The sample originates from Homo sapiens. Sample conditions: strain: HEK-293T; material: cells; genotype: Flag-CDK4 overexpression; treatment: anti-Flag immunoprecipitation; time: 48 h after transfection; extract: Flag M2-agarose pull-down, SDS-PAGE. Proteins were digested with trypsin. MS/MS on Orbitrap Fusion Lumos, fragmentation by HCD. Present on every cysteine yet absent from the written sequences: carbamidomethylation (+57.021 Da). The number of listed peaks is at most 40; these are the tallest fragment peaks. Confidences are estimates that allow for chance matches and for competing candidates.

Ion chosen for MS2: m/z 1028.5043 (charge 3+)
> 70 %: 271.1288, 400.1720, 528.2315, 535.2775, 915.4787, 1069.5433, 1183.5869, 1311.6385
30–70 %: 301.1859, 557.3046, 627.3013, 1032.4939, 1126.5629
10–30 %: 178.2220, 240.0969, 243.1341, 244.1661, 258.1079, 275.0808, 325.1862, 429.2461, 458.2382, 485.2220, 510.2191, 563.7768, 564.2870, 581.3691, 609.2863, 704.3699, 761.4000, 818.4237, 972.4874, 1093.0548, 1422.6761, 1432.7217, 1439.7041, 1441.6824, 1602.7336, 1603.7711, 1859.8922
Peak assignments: y2 +PK 244.1661, y3 +G 301.1859, y4 +Q 429.2461, y6 +GA 557.3046, y7 +F 704.3699, y8 +G 761.4000, y9 +G 818.4237, y10 +P 915.4787, y10(2+) 458.2382, y11 +G 972.4874, y12 +P 1069.5433, y12(2+) 535.2775, y13 +G 1126.5629, y13(2+) 563.7768, y14 +G 1183.5869, y17 +QGA 1439.7041, y21 1859.8922, b2 +[Formyl]-EL 271.1288, b3 +E 400.1720, b4 +Q 528.2315, b5 +V 627.3013, b11 1311.6385, y17-NH3 1422.6761, b4-H2O 510.2191, b5-H2O 609.2863, a2 243.1341, EQ-H2O internal 240.0969, EQ internal 258.1079, CN internal 275.0808, NPI internal 325.1862, CNPI internal 485.2220, PIISGL internal 581.3691
Sequences that fit:
- [Formyl]-ELEQVCNPIISGLYQGAGGPGPGGFGAQGPK: 90%
Explained intensity: 89%
Bond coverage: 19 of 30
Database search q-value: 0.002
Species: Homo sapiens
Order not fixed by the main ion series: E1-L2, C6-I10, G12-Y14, Q15-A17, G26-A27, P30-K31